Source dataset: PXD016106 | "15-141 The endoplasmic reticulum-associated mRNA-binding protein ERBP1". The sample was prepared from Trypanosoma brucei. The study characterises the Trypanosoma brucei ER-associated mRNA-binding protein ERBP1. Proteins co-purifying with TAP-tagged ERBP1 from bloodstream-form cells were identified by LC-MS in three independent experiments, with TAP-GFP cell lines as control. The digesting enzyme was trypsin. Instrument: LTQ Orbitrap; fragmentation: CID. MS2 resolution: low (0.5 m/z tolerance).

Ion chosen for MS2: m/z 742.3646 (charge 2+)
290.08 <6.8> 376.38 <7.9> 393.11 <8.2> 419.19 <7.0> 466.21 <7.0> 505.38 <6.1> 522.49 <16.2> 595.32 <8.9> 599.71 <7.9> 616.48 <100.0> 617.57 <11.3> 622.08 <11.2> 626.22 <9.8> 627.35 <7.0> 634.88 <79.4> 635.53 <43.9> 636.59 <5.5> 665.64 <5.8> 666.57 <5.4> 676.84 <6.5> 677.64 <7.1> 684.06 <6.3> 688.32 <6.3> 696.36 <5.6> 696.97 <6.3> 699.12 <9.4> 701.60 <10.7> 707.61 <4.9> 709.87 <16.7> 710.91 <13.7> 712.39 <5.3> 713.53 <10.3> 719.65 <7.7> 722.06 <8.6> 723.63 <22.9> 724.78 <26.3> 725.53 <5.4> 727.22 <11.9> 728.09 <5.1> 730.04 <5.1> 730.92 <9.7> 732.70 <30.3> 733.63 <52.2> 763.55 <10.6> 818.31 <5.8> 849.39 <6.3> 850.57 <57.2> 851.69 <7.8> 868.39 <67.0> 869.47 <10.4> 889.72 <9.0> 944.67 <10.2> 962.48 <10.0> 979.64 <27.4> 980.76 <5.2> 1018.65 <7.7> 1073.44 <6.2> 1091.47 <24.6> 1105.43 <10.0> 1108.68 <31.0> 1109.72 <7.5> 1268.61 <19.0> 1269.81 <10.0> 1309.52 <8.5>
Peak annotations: 393.11 y3; 522.49 y4; 635.53 y5; 763.55 y6; 850.57 y7; 979.64 y8; 1108.68 y9; 1268.61 y10; 634.88 y10(2+); 699.12 y11(2+); 849.39 b7; 962.48 b8; 1091.47 b9; 1309.52 b11; 616.48 b5-H2O; 944.67 b8-H2O; 1073.44 b9-H2O; 733.63 parent-H2O(2+); 617.57 b5-H2O+i; 636.59 y5+i; 851.69 y7+i; 980.76 y8+i; 1109.72 y9+i; 1269.81 y10+i
Shortlist:
  SKC(+57.02)EESKLEFAR (99%)
Elemental formula: C62H102N18O22S
Theoretical neutral mass: 1482.7137 Da
Mass error: +0.7 ppm
Matched intensity: 57%
Cleavages seen: 10 of 11
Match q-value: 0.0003